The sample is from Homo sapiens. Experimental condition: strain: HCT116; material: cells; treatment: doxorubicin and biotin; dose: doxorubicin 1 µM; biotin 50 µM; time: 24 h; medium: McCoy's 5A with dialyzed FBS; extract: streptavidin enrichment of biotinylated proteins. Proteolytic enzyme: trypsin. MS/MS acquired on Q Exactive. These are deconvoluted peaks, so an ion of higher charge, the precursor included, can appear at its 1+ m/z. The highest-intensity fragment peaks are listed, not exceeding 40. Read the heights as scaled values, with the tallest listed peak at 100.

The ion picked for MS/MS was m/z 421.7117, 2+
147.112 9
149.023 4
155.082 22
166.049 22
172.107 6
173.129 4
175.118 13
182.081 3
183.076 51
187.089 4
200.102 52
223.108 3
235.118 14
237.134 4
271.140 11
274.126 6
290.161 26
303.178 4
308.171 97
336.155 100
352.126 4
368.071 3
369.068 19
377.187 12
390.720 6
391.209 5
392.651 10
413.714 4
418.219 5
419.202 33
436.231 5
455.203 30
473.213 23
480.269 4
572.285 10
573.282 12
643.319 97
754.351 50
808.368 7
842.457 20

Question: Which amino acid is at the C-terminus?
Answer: It is tyrosine (Y).

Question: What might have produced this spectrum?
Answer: AQAVHPGY - confident

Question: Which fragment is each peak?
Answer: y1 = 182.08 | y3 = 336.16 | y4 = 473.21 | y5 = 572.29 | y6 = 643.32 | b2 = 200.10 | b3 = 271.14 | y4-H2O = 455.20 | y7-NH3 = 754.35 | b2-NH3 = 183.08 | a2 = 172.11 | internal PG = 155.08 | internal HP = 235.12 | internal VH = 237.13 | internal AVH = 308.17 | internal VHPG = 391.21 | internal QAVH = 436.23

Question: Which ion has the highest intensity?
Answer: The ion at m/z 336.155 is y3, corresponding to the last 3 residues (PGY), charge 1+.